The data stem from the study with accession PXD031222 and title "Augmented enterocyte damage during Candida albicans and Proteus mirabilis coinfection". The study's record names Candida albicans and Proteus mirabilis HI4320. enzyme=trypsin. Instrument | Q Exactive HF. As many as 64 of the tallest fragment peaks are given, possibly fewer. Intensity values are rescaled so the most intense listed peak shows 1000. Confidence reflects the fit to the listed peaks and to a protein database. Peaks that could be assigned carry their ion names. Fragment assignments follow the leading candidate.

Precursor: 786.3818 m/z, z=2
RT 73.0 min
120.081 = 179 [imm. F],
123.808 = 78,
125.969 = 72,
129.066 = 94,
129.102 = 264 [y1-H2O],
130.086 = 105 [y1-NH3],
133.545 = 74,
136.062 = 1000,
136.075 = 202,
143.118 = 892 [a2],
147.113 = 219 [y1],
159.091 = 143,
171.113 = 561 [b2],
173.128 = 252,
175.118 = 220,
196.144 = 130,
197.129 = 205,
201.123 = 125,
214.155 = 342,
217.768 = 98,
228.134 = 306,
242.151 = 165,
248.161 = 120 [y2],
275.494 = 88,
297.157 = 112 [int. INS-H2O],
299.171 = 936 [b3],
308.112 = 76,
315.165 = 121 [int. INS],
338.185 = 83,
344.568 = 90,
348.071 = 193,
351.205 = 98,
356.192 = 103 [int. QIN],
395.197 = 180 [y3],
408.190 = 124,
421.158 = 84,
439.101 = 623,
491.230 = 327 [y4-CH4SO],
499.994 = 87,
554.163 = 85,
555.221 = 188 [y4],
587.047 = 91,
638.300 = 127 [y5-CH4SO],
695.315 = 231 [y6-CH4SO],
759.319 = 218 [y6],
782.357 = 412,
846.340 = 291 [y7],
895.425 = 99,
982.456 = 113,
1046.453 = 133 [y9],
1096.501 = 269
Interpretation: AVQINSLSGFC(+57.02)M(+15.99)TK
Confidence in the match: confident, 99%
Molecular formula: C66H110N18O22S2 | Error: +0.4 ppm | Bonds covered: 9 of 13 | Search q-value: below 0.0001 | Order not shown by the fragments: A1-V2, I4-N5, S6-L7, G9-F10